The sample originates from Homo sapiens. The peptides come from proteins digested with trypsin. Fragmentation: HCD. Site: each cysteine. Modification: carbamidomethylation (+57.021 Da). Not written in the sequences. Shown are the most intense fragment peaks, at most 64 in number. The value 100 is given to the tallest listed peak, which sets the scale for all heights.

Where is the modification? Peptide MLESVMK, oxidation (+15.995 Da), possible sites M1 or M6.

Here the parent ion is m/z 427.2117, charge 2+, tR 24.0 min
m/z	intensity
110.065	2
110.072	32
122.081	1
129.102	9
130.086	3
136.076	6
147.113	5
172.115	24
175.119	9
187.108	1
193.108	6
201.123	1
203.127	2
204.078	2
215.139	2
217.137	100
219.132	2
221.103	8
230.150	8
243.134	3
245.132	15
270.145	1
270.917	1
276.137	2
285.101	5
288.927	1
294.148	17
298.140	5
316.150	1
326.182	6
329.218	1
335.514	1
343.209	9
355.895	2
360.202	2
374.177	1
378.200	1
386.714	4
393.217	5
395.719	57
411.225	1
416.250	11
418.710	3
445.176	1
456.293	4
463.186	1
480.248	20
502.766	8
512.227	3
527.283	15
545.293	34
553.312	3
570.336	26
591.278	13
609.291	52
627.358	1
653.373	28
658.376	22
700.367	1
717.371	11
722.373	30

The location is M6: MLESVM[Oxidation]K. The assignment to M6 agrees with y4 at 480.248, y5 at 609.291 and y6 at 722.373, while the assignment to M1 does not.

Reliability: very strong, 99%
Labelled peaks: 147.113 (y1); 294.148 (y2); 393.217 (y3); 480.248 (y4); 609.291 (y5); 722.373 (y6); 245.132 (b2); 374.177 (b3); 129.102 (y1-H2O); 130.086 (y1-NH3); 230.150 (y2-CH4SO); 276.137 (y2-H2O); 329.218 (y3-CH4SO); 416.250 (y4-CH4SO); 545.293 (y5-CH4SO); 591.278 (y5-H2O); 658.376 (y6-CH4SO); 217.137 (a2); 187.108 (int(SV)); 215.139 (int(LE-CO)); 243.134 (int(LE)); 298.140 (int(ESV-H2O)); 316.150 (int(ESV)); 463.186 (int(ESVM[Oxidation]))